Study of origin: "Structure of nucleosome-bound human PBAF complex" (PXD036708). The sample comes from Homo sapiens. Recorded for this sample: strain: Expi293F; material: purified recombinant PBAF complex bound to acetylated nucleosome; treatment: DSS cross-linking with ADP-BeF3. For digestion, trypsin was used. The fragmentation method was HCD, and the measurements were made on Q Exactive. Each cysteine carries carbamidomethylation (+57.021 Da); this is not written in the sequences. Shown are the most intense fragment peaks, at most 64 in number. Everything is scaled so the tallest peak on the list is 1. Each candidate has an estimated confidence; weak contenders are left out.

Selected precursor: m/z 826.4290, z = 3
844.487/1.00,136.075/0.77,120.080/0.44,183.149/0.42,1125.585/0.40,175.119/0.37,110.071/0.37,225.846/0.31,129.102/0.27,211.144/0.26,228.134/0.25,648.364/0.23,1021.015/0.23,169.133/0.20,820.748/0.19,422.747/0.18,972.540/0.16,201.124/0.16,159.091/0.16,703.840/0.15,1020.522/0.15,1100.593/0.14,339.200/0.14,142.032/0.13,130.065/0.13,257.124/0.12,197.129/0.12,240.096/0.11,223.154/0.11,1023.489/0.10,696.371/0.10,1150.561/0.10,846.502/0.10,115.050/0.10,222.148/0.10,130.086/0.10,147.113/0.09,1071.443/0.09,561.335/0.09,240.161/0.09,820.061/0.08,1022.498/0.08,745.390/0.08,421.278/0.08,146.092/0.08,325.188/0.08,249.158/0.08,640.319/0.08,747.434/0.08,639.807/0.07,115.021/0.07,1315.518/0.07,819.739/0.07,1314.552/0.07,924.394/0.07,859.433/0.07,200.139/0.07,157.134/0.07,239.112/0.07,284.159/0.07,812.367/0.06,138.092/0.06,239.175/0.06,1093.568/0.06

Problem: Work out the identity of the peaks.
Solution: y1 175.119 | y5 561.335 | y6 648.364 | y7 747.434 | y8 844.487 | y8(2+) 422.747 | y9 972.540 | y10 1100.593 | y12(2+) 696.371 | y17(2+) 1020.522 | y19(2+) 1125.585 | b1 115.050 | b2 228.134 | b3 325.188 | a2 200.139 | p-17(3+) 820.748 | PV-28 internal 169.133 | IP-28 internal 183.149 | PV internal 197.129 | IP internal 211.144 | QQ internal 257.124 | PVS internal 284.159 | PIQ internal 339.200 | IPLP internal 421.278 | PIQM[Oxidation]YY internal 812.367 | immonium Y 136.075 | y17(2+) M+1 1021.015

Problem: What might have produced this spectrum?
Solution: {"[Carbamyl]-AIPLPIQM[Oxidation]YYQQQPVSTSVVR": "fairly high, 85%"}